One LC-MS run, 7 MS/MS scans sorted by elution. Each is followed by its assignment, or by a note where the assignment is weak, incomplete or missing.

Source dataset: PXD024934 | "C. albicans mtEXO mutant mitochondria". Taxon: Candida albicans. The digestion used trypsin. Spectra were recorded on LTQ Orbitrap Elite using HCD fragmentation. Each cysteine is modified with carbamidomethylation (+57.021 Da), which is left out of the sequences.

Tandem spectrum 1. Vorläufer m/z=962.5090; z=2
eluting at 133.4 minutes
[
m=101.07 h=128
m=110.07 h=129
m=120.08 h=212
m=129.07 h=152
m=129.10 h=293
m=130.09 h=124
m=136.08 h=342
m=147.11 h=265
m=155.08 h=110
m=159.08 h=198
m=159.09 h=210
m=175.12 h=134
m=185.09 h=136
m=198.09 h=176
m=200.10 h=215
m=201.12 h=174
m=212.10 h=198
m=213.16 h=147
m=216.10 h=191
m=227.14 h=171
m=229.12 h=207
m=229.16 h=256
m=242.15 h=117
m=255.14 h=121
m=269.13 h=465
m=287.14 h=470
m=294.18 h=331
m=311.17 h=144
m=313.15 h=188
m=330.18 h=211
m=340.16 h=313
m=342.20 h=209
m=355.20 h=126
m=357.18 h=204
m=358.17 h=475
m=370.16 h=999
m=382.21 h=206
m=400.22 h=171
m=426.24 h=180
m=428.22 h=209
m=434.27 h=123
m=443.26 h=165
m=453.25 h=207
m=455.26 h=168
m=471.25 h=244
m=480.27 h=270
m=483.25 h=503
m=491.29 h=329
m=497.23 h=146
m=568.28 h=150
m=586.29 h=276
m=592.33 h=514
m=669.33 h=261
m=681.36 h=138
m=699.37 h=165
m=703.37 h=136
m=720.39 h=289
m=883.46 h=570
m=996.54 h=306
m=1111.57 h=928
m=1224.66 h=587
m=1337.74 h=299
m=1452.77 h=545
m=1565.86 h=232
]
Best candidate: ASAGALDLIDIYQTGSSLK isolated at M+1 [secure]
From protein: rRNA methyltransferase 1, mitochondrial (CAALFM_C204820WA, A0A1D8PHA0); Organism: Candida albicans
What each peak is:
[
m=101.07 h=128 imm. Q
m=110.07 h=129 unknown
m=120.08 h=212 unknown
m=129.07 h=152 int AG
m=129.10 h=293 y1-H2O
m=130.09 h=124 y1-NH3
m=136.08 h=342 imm. Y
m=147.11 h=265 y1
m=155.08 h=110 unknown
m=159.08 h=198 b2
m=159.09 h=210 unknown
m=175.12 h=134 unknown
m=185.09 h=136 unknown
m=198.09 h=176 int SAG-H2O
m=200.10 h=215 int AGA
m=201.12 h=174 int SL
m=212.10 h=198 b3-H2O
m=213.16 h=147 unknown
m=216.10 h=191 int SAG
m=227.14 h=171 unknown
m=229.12 h=207 int LD
m=229.16 h=256 unknown
m=242.15 h=117 int GAL
m=255.14 h=121 unknown
m=269.13 h=465 b4-H2O
m=287.14 h=470 b4
m=294.18 h=331 unknown
m=311.17 h=144 unknown
m=313.15 h=188 unknown
m=330.18 h=211 a5
m=340.16 h=313 b5-H2O
m=342.20 h=209 int LDL
m=355.20 h=126 unknown
m=357.18 h=204 int GALD
m=358.17 h=475 b5
m=370.16 h=999 unknown
m=382.21 h=206 unknown
m=400.22 h=171 unknown
m=426.24 h=180 unknown
m=428.22 h=209 unknown
m=434.27 h=123 y4
m=443.26 h=165 a6
m=453.25 h=207 b6-H2O
m=455.26 h=168 unknown
m=471.25 h=244 b6
m=480.27 h=270 unknown
m=483.25 h=503 unknown
m=491.29 h=329 y5
m=497.23 h=146 unknown
m=568.28 h=150 b7-H2O
m=586.29 h=276 b7
m=592.33 h=514 y6
m=669.33 h=261 unknown
m=681.36 h=138 b8-H2O
m=699.37 h=165 b8
m=703.37 h=136 y7-NH3
m=720.39 h=289 y7
m=883.46 h=570 y8
m=996.54 h=306 y9
m=1111.57 h=928 y10
m=1224.66 h=587 y11
m=1337.74 h=299 y12
m=1452.77 h=545 y13
m=1565.86 h=232 y14
]

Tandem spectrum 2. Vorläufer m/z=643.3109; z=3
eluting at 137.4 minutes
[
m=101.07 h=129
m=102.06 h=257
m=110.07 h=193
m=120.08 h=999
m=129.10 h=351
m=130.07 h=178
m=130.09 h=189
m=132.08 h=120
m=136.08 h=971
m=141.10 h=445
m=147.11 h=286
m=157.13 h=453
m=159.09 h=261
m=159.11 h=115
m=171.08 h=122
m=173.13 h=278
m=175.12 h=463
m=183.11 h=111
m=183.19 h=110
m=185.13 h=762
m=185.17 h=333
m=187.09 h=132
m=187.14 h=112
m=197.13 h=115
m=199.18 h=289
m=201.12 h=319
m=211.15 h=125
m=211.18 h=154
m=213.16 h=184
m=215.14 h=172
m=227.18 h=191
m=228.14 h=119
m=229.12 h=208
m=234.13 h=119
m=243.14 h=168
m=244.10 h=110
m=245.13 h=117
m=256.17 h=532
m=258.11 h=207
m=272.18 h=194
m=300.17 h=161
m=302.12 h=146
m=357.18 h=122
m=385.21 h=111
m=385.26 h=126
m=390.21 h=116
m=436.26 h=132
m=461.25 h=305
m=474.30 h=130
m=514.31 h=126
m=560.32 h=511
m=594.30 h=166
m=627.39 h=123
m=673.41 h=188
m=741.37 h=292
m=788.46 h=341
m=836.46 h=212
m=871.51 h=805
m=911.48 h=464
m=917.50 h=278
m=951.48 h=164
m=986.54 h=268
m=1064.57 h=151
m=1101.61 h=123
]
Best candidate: LDENDFDLEYIVANTR isolated at M+1 [probable]
From protein: AAA+ ATPase domain-containing protein (CAALFM_CR03640CA, Q5A026); Organism: Candida albicans
What each peak is:
[
m=101.07 h=129 unknown
m=102.06 h=257 imm. E
m=110.07 h=193 unknown
m=120.08 h=999 imm. F
m=129.10 h=351 unknown
m=130.07 h=178 unknown
m=130.09 h=189 unknown
m=132.08 h=120 unknown
m=136.08 h=971 imm. Y
m=141.10 h=445 unknown
m=147.11 h=286 unknown
m=157.13 h=453 unknown
m=159.09 h=261 unknown
m=159.11 h=115 unknown
m=171.08 h=122 unknown
m=173.13 h=278 unknown
m=175.12 h=463 y1
m=183.11 h=111 unknown
m=183.19 h=110 unknown
m=185.13 h=762 unknown
m=185.17 h=333 unknown
m=187.09 h=132 unknown
m=187.14 h=112 unknown
m=197.13 h=115 unknown
m=199.18 h=289 unknown
m=201.12 h=319 a2
m=211.15 h=125 unknown
m=211.18 h=154 unknown
m=213.16 h=184 unknown
m=215.14 h=172 unknown
m=227.18 h=191 unknown
m=228.14 h=119 unknown
m=229.12 h=208 b2
m=234.13 h=119 unknown
m=243.14 h=168 unknown
m=244.10 h=110 unknown
m=245.13 h=117 unknown
m=256.17 h=532 unknown
m=258.11 h=207 unknown
m=272.18 h=194 unknown
m=300.17 h=161 unknown
m=302.12 h=146 unknown
m=357.18 h=122 unknown
m=385.21 h=111 unknown
m=385.26 h=126 unknown
m=390.21 h=116 y3
m=436.26 h=132 unknown
m=461.25 h=305 y4
m=474.30 h=130 unknown
m=514.31 h=126 unknown
m=560.32 h=511 y5
m=594.30 h=166 unknown
m=627.39 h=123 unknown
m=673.41 h=188 y6
m=741.37 h=292 unknown
m=788.46 h=341 unknown
m=836.46 h=212 y7
m=871.51 h=805 unknown
m=911.48 h=464 unknown
m=917.50 h=278 unknown
m=951.48 h=164 unknown
m=986.54 h=268 unknown
m=1064.57 h=151 unknown
m=1101.61 h=123 unknown
]

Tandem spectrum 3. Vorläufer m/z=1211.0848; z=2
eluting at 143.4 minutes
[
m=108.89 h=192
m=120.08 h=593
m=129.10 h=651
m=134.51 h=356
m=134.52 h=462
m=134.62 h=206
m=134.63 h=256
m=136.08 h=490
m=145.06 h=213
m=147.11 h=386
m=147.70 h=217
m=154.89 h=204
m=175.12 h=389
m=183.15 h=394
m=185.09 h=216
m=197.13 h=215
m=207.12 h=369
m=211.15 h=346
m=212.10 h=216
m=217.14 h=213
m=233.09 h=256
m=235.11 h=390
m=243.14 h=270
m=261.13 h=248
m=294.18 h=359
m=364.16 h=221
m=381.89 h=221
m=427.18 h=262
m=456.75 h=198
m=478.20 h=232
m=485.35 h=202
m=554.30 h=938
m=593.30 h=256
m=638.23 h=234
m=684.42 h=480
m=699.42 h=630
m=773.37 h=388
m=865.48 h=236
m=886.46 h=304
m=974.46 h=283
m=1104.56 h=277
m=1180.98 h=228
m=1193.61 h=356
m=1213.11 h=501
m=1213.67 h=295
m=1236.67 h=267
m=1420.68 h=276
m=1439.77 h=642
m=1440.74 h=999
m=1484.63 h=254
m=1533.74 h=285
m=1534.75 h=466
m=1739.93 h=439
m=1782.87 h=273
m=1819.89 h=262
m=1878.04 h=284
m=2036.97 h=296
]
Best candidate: SFENCPLMPSTSTGLEIPYFK isolated at M+3 [probable]
From protein: Uncharacterized protein (FOB64_000517, A0A8H6C589); Organism: Candida albicans
What each peak is:
[
m=108.89 h=192 unknown
m=120.08 h=593 imm. F
m=129.10 h=651 y1-H2O
m=134.51 h=356 unknown
m=134.52 h=462 unknown
m=134.62 h=206 unknown
m=134.63 h=256 unknown
m=136.08 h=490 imm. Y
m=145.06 h=213 unknown
m=147.11 h=386 y1
m=147.70 h=217 unknown
m=154.89 h=204 unknown
m=175.12 h=389 unknown
m=183.15 h=394 unknown
m=185.09 h=216 unknown
m=197.13 h=215 unknown
m=207.12 h=369 a2
m=211.15 h=346 unknown
m=212.10 h=216 unknown
m=217.14 h=213 unknown
m=233.09 h=256 unknown
m=235.11 h=390 b2
m=243.14 h=270 unknown
m=261.13 h=248 unknown
m=294.18 h=359 y2
m=364.16 h=221 b3
m=381.89 h=221 unknown
m=427.18 h=262 unknown
m=456.75 h=198 unknown
m=478.20 h=232 b4
m=485.35 h=202 unknown
m=554.30 h=938 y4
m=593.30 h=256 unknown
m=638.23 h=234 b5
m=684.42 h=480 unknown
m=699.42 h=630 unknown
m=773.37 h=388 unknown
m=865.48 h=236 unknown
m=886.46 h=304 unknown
m=974.46 h=283 unknown
m=1104.56 h=277 unknown
m=1180.98 h=228 unknown
m=1193.61 h=356 unknown
m=1213.11 h=501 unknown
m=1213.67 h=295 unknown
m=1236.67 h=267 unknown
m=1420.68 h=276 unknown
m=1439.77 h=642 y13
m=1440.74 h=999 unknown
m=1484.63 h=254 unknown
m=1533.74 h=285 unknown
m=1534.75 h=466 unknown
m=1739.93 h=439 unknown
m=1782.87 h=273 unknown
m=1819.89 h=262 unknown
m=1878.04 h=284 unknown
m=2036.97 h=296 y18-H2O
]

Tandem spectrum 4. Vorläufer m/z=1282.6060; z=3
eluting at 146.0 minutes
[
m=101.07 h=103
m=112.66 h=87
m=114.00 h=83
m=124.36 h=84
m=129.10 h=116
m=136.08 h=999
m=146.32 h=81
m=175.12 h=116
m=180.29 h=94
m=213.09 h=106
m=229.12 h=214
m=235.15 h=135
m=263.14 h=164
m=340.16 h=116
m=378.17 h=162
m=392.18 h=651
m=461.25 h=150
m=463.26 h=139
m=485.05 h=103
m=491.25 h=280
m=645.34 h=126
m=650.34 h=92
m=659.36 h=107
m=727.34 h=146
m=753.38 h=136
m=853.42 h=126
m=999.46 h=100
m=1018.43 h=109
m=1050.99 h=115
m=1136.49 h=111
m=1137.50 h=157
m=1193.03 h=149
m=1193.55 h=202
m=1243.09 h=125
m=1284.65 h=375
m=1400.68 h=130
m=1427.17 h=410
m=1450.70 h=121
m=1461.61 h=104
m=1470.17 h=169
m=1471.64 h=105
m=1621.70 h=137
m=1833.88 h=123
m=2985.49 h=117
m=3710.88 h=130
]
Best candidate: LDYVIDADSPDGVVLGDGDGTVSLLTHTMCHEWQ[Deamidated]K isolated at M+1 [uncertain] / LDYVIDADSPDGVVLGDGDGTVSLLTHTMCHEWQK isolated at M+2 [outside chance]
Either deamidation, or the instrument picked a heavier isotope.
What each peak is (first sequence):
[
m=101.07 h=103 unknown
m=112.66 h=87 unknown
m=114.00 h=83 unknown
m=124.36 h=84 unknown
m=129.10 h=116 y1-H2O
m=136.08 h=999 imm. Y
m=146.32 h=81 unknown
m=175.12 h=116 unknown
m=180.29 h=94 unknown
m=213.09 h=106 int PD
m=229.12 h=214 b2
m=235.15 h=135 int YV-CO
m=263.14 h=164 int YV
m=340.16 h=116 int THT
m=378.17 h=162 int DYV
m=392.18 h=651 b3
m=461.25 h=150 unknown
m=463.26 h=139 a4
m=485.05 h=103 unknown
m=491.25 h=280 b4
m=645.34 h=126 unknown
m=650.34 h=92 unknown
m=659.36 h=107 unknown
m=727.34 h=146 unknown
m=753.38 h=136 unknown
m=853.42 h=126 unknown
m=999.46 h=100 unknown
m=1018.43 h=109 unknown
m=1050.99 h=115 y18++
m=1136.49 h=111 unknown
m=1137.50 h=157 unknown
m=1193.03 h=149 unknown
m=1193.55 h=202 y21++
m=1243.09 h=125 y22++
m=1284.65 h=375 unknown
m=1400.68 h=130 unknown
m=1427.17 h=410 y26++
m=1450.70 h=121 unknown
m=1461.61 h=104 unknown
m=1470.17 h=169 unknown
m=1471.64 h=105 y11
m=1621.70 h=137 unknown
m=1833.88 h=123 unknown
m=2985.49 h=117 unknown
m=3710.88 h=130 unknown
]

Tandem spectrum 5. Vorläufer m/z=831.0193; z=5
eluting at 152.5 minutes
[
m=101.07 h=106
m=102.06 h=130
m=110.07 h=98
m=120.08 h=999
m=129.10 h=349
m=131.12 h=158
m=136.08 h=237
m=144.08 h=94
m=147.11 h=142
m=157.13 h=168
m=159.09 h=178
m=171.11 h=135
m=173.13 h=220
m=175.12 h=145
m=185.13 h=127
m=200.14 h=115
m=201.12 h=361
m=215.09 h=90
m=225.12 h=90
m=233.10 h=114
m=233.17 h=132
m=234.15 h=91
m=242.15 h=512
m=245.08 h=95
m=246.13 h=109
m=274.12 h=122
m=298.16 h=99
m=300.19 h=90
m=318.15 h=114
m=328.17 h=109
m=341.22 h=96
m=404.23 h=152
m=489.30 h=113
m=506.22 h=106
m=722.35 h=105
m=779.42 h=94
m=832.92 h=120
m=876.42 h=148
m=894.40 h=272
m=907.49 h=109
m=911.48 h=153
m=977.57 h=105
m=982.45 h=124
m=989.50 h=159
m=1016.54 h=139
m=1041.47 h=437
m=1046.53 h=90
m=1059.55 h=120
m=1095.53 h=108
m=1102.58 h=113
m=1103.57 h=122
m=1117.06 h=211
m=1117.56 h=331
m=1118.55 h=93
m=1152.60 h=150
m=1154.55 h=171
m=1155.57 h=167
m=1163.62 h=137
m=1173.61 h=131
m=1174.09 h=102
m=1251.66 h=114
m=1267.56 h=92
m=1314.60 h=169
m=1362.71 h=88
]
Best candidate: LQVADNKDEAASNISTFLN[Deamidated]SSIVEHDVPVEFFEDLKK isolated at M+1 [probable]
From protein: Elongation factor 3 (CEF3, P25997); Organism: Candida albicans
What each peak is:
[
m=101.07 h=106 imm. Q
m=102.06 h=130 imm. E
m=110.07 h=98 imm. H
m=120.08 h=999 imm. F
m=129.10 h=349 y1-H2O
m=131.12 h=158 unknown
m=136.08 h=237 unknown
m=144.08 h=94 unknown
m=147.11 h=142 y1
m=157.13 h=168 unknown
m=159.09 h=178 unknown
m=171.11 h=135 unknown
m=173.13 h=220 unknown
m=175.12 h=145 unknown
m=185.13 h=127 unknown
m=200.14 h=115 unknown
m=201.12 h=361 unknown
m=215.09 h=90 unknown
m=225.12 h=90 b2-NH3
m=233.10 h=114 unknown
m=233.17 h=132 unknown
m=234.15 h=91 unknown
m=242.15 h=512 b2
m=245.08 h=95 unknown
m=246.13 h=109 unknown
m=274.12 h=122 unknown
m=298.16 h=99 unknown
m=300.19 h=90 int SIV
m=318.15 h=114 unknown
m=328.17 h=109 unknown
m=341.22 h=96 b3
m=404.23 h=152 unknown
m=489.30 h=113 unknown
m=506.22 h=106 unknown
m=722.35 h=105 unknown
m=779.42 h=94 y6
m=832.92 h=120 unknown
m=876.42 h=148 unknown
m=894.40 h=272 unknown
m=907.49 h=109 unknown
m=911.48 h=153 unknown
m=977.57 h=105 unknown
m=982.45 h=124 unknown
m=989.50 h=159 unknown
m=1016.54 h=139 unknown
m=1041.47 h=437 unknown
m=1046.53 h=90 y28+++
m=1059.55 h=120 y18++
m=1095.53 h=108 b21-NH3++
m=1102.58 h=113 unknown
m=1103.57 h=122 unknown
m=1117.06 h=211 y19++
m=1117.56 h=331 y19++ 13C
m=1118.55 h=93 unknown
m=1152.60 h=150 unknown
m=1154.55 h=171 unknown
m=1155.57 h=167 b11
m=1163.62 h=137 unknown
m=1173.61 h=131 y20++
m=1174.09 h=102 unknown
m=1251.66 h=114 y10
m=1267.56 h=92 unknown
m=1314.60 h=169 unknown
m=1362.71 h=88 unknown
]

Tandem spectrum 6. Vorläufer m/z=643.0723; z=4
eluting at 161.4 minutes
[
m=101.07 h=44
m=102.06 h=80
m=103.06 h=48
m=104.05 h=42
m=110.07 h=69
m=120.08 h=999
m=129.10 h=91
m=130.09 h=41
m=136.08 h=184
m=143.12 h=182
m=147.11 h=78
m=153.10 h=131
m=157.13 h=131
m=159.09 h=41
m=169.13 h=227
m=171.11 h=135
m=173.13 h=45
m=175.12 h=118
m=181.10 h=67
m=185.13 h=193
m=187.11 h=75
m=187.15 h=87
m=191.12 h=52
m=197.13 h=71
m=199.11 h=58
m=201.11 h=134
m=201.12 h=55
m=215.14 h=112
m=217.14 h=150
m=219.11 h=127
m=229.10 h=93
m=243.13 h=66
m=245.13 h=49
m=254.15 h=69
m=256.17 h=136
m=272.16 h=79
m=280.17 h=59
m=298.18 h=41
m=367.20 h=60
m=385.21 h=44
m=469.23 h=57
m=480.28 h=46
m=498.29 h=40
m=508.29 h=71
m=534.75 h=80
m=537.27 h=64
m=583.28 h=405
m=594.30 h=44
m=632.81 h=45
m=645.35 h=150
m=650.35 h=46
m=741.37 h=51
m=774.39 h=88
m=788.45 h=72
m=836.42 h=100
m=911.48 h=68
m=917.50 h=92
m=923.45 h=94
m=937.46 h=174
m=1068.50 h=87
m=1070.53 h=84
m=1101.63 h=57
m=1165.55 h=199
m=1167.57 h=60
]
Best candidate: GLTLEELDDVFAVPMYEHAVYR isolated at M+2 [probable]
From protein: Hgt19p (HGT19, Q5A7L9); Organism: Candida albicans
What each peak is:
[
m=101.07 h=44 unknown
m=102.06 h=80 imm. E
m=103.06 h=48 unknown
m=104.05 h=42 imm. M
m=110.07 h=69 imm. H
m=120.08 h=999 imm. F
m=129.10 h=91 unknown
m=130.09 h=41 unknown
m=136.08 h=184 imm. Y
m=143.12 h=182 a2
m=147.11 h=78 unknown
m=153.10 h=131 b2-H2O
m=157.13 h=131 unknown
m=159.09 h=41 unknown
m=169.13 h=227 int VP-CO
m=171.11 h=135 b2
m=173.13 h=45 unknown
m=175.12 h=118 y1
m=181.10 h=67 unknown
m=185.13 h=193 unknown
m=187.11 h=75 unknown
m=187.15 h=87 int LT-CO
m=191.12 h=52 int FA-CO
m=197.13 h=71 int VP
m=199.11 h=58 unknown
m=201.11 h=134 int PM-CO
m=201.12 h=55 unknown
m=215.14 h=112 int LT
m=217.14 h=150 unknown
m=219.11 h=127 int FA
m=229.10 h=93 int PM
m=243.13 h=66 int LE
m=245.13 h=49 unknown
m=254.15 h=69 b3-H2O
m=256.17 h=136 unknown
m=272.16 h=79 b3
m=280.17 h=59 unknown
m=298.18 h=41 unknown
m=367.20 h=60 unknown
m=385.21 h=44 unknown
m=469.23 h=57 y7++
m=480.28 h=46 unknown
m=498.29 h=40 unknown
m=508.29 h=71 y4
m=534.75 h=80 y8++
m=537.27 h=64 unknown
m=583.28 h=405 y9++
m=594.30 h=44 unknown
m=632.81 h=45 y10++
m=645.35 h=150 y5
m=650.35 h=46 unknown
m=741.37 h=51 unknown
m=774.39 h=88 y6
m=788.45 h=72 unknown
m=836.42 h=100 unknown
m=911.48 h=68 unknown
m=917.50 h=92 unknown
m=923.45 h=94 unknown
m=937.46 h=174 y7
m=1068.50 h=87 y8
m=1070.53 h=84 unknown
m=1101.63 h=57 unknown
m=1165.55 h=199 y9
m=1167.57 h=60 unknown
]

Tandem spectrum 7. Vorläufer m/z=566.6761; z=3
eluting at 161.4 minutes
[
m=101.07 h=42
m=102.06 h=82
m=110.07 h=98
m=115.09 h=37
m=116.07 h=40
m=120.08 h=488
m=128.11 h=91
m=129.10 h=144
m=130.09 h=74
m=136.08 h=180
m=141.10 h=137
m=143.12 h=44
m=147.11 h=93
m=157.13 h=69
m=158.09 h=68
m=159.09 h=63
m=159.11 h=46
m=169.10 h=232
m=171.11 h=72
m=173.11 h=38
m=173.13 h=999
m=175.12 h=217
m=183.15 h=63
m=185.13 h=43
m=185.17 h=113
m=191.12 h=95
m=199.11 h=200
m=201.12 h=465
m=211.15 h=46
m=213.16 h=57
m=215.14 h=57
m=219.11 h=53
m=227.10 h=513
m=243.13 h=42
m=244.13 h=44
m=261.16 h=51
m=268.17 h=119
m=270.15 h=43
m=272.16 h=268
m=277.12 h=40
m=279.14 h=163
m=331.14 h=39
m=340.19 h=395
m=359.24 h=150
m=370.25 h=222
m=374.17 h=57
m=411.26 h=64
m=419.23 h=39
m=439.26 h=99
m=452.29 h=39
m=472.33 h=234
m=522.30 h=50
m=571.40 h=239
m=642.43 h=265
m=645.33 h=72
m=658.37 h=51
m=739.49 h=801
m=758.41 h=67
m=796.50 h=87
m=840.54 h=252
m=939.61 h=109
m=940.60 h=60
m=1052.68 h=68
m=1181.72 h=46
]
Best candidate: SIAFPELVTPAVLALR isolated at M+1 [secure]
From protein: mRNA-binding ribosome synthesis protein (NOC2, Q59M49); Organism: Candida albicans
What each peak is:
[
m=101.07 h=42 unknown
m=102.06 h=82 imm. E
m=110.07 h=98 unknown
m=115.09 h=37 unknown
m=116.07 h=40 unknown
m=120.08 h=488 imm. F
m=128.11 h=91 unknown
m=129.10 h=144 unknown
m=130.09 h=74 unknown
m=136.08 h=180 unknown
m=141.10 h=137 int PA-CO
m=143.12 h=44 int AV-CO
m=147.11 h=93 unknown
m=157.13 h=69 int IA-CO
m=158.09 h=68 y1-NH3
m=159.09 h=63 unknown
m=159.11 h=46 unknown
m=169.10 h=232 int PA
m=171.11 h=72 int AV
m=173.11 h=38 unknown
m=173.13 h=999 a2
m=175.12 h=217 y1
m=183.15 h=63 unknown
m=185.13 h=43 int IA
m=185.17 h=113 int LV-CO
m=191.12 h=95 int AF-CO
m=199.11 h=200 int TP
m=201.12 h=465 b2
m=211.15 h=46 unknown
m=213.16 h=57 int LV
m=215.14 h=57 int EL-CO
m=219.11 h=53 int AF
m=227.10 h=513 int PE
m=243.13 h=42 int EL
m=244.13 h=44 unknown
m=261.16 h=51 unknown
m=268.17 h=119 int PAV
m=270.15 h=43 int TPA
m=272.16 h=268 b3
m=277.12 h=40 unknown
m=279.14 h=163 unknown
m=331.14 h=39 unknown
m=340.19 h=395 int PEL
m=359.24 h=150 y3
m=370.25 h=222 y7++
m=374.17 h=57 int FPE
m=411.26 h=64 int LVTP
m=419.23 h=39 b4
m=439.26 h=99 int PELV
m=452.29 h=39 int PAVLA
m=472.33 h=234 y4
m=522.30 h=50 unknown
m=571.40 h=239 y5
m=642.43 h=265 y6
m=645.33 h=72 b6
m=658.37 h=51 unknown
m=739.49 h=801 y7
m=758.41 h=67 b7
m=796.50 h=87 unknown
m=840.54 h=252 y8
m=939.61 h=109 y9
m=940.60 h=60 unknown
m=1052.68 h=68 y10
m=1181.72 h=46 y11
]